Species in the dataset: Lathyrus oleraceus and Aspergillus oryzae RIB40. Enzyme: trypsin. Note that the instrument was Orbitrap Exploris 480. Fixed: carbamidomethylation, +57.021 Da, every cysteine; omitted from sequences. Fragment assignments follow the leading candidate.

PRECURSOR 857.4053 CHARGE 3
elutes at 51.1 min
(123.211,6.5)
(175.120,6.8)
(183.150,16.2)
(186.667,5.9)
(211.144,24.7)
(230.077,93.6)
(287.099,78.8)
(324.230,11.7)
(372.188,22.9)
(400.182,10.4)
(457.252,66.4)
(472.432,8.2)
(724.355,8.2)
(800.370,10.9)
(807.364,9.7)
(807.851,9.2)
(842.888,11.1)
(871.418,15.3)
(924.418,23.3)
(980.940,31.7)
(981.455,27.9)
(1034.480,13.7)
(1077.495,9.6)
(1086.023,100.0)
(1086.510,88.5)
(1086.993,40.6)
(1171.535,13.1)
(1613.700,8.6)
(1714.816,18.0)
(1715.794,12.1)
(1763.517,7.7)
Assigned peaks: [(1086.02, "y20++"), (230.08, "b2"), (287.10, "b3"), (457.25, "y4"), (980.94, "y18++"), (211.14, "internal IP"), (924.42, "y17++"), (372.19, "a4"), (183.15, "internal IP-CO"), (871.42, "y9"), (1034.48, "y10"), (1171.54, "y11"), (324.23, "internal IPI"), (842.89, "y16++"), (800.37, "y8"), (400.18, "b4"), (807.36, "y15++"), (1077.50, "y20-NH3++"), (1613.70, "y15"), (175.12, "y1")]
Call: NDGIPIIYAGQEQHYAGGNDPANR, probability 99%
PTMs: none
Formula: C110H164N34O38
Calculated monoisotopic mass: 2569.1946 Da
Precursor error: -0.2 ppm
Matched intensity: 71%
Bond coverage: 13 of 23
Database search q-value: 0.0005